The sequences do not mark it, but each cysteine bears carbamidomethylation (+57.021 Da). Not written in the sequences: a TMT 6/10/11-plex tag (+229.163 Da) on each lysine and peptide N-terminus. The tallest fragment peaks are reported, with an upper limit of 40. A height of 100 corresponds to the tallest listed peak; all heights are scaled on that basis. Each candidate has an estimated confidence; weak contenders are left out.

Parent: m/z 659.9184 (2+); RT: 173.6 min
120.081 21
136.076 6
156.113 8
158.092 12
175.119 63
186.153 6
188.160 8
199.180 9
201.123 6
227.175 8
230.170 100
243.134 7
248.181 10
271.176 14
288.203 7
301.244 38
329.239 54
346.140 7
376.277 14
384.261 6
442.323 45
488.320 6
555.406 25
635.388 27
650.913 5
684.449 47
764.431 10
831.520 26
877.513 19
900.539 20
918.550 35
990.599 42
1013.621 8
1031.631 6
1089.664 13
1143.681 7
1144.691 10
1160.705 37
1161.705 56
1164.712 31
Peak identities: [(175.119, "y1 +R"), (288.203, "y2 +L"), (488.320, "y4 +SL"), (635.388, "y5 +F"), (764.431, "y6 +E"), (877.513, "y7 +I"), (990.599, "y8 +L"), (329.239, "b1 +V"), (442.323, "b2 +L"), (555.406, "b3 +I"), (684.449, "b4 +E"), (831.520, "b5 +F"), (918.550, "b6 +S"), (1031.631, "b7 +L"), (158.092, "y1-17"), (271.176, "y2-17"), (384.261, "y3-17"), (900.539, "b6-18"), (1013.621, "b7-18"), (301.244, "a1"), (650.913, "prec-18^2+"), (199.180, "internal LI-28"), (201.123, "internal SL"), (227.175, "internal LI"), (243.134, "internal IE"), (120.081, "imm. F"), (230.170, "whole tag")]
Likeliest peptide: VLIEFSLLR
Estimated probability: 99%
Modifications: only the fixed ones
Molecular formula: C60[13C]4H108N13[15N]O15
Monoisotopic mass: 1317.8223 Da
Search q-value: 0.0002
Precursor neutral mass: 1317.822 Da
Order not fixed by the main ion series: none

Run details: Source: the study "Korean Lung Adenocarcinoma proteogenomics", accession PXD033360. In terms of species, the sample is from Homo sapiens. Experimental condition: material: lung tissue; clinical group: never-smoker lung adenocarcinoma without EGFR or ALK alteration; extract: tryptic peptides, high-pH reversed-phase fraction, global proteome; fraction: 4. Proteins were cut into peptides with trypsin. Fragmentation: HCD; instrument: Q Exactive.